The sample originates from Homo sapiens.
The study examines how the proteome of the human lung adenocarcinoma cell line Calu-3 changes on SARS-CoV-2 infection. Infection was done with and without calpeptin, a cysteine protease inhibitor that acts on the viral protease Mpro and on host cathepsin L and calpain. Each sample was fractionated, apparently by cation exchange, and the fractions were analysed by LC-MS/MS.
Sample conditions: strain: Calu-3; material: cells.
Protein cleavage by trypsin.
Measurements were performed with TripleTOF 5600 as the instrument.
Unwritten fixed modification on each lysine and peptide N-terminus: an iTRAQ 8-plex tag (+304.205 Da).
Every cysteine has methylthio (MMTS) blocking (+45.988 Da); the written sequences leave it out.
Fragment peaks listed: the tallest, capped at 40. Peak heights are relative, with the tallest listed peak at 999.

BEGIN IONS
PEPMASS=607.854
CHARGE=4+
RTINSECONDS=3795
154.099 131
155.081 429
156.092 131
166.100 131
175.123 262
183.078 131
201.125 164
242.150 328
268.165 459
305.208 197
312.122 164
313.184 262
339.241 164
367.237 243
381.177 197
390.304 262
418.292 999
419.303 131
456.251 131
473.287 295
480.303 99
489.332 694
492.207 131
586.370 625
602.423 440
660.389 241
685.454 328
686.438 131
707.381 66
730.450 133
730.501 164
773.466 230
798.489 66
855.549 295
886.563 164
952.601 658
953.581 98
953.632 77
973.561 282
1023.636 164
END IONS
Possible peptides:
* LALQQDLTSMAPGLVIQAVR (0.90)
Chemical formula: C100[13C]7H186N29[15N]O31S | Theoretical neutral mass: 2427.3826 Da | Intensity explained: 64% | Bond coverage: 10 of 19 | Species: Homo sapiens | Residues whose order the peaks leave open: Q4-D6, L7-M10, G13-V15, Q17-V19
Peak labels: 418.292: b1; 489.332: b2; 952.601: y9; 586.370: y5; 268.165: int(PGL); 602.423: b3; 155.081: int(PG); 242.150: int(LQ); 473.287: y4; 855.549: y8; 973.561: b6; 175.123: y1; 390.304: a1; 367.237: int(PGLV); 1023.636: y10; 456.251: y4-NH3